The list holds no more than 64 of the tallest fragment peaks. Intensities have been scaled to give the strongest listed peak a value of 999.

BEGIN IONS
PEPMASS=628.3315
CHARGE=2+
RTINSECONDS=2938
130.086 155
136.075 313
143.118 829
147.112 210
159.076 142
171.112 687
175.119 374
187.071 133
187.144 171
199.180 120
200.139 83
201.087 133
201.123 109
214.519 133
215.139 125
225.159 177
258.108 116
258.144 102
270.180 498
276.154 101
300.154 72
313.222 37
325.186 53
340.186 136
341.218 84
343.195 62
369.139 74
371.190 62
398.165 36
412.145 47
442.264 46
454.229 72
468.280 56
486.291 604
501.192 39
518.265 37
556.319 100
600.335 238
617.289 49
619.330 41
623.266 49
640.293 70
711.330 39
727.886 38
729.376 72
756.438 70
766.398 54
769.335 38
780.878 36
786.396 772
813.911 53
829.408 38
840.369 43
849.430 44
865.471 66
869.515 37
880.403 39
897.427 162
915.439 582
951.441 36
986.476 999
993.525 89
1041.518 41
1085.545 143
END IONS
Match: GLVAEGENPLEK
Estimated probability: 99%
Competing matches: -
Formula: C54H90N14O20
Calculated monoisotopic mass: 1254.6456 Da
Precursor error: +2.3 ppm
Explained intensity: 71%
Backbone bonds with an ion: 9 of 11
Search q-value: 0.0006
Measured neutral mass: 1254.648 Da
Order taken from the database: G1-L2, P9-L10
Ions assigned: [(147.112, "y1+ +K"), (276.154, "y2+ +E"), (486.291, "y4+ +PL"), (600.335, "y5+ +N"), (729.376, "y6+ +E"), (786.396, "y7+ +G"), (915.439, "y8+ +E"), (986.476, "y9+ +A"), (1085.545, "y10+ +V"), (171.112, "b2+ +GL"), (270.180, "b3+ +V"), (341.218, "b4+ +A"), (130.086, "y1-NH3+"), (258.144, "y2-H2O+"), (468.280, "y4-H2O+"), (897.427, "y8-H2O+"), (143.118, "a2+"), (313.222, "a4+"), (619.330, "prec-H2O++"), (159.076, "int. EG-CO"), (187.071, "int. EG"), (201.087, "int. AE"), (258.108, "int. AEG"), (300.154, "int. VAE"), (325.186, "int. NPL"), (340.186, "int. PLE"), (398.165, "int. GENP"), (454.229, "int. ENPL")]

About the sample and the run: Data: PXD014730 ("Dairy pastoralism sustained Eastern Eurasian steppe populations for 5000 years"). Experimental condition: organism: Homo sapiens (ancient); material: dental calculus; extract: demineralized, SP3 protein extraction. Proteolysis was carried out with trypsin. Acquired on Q Exactive.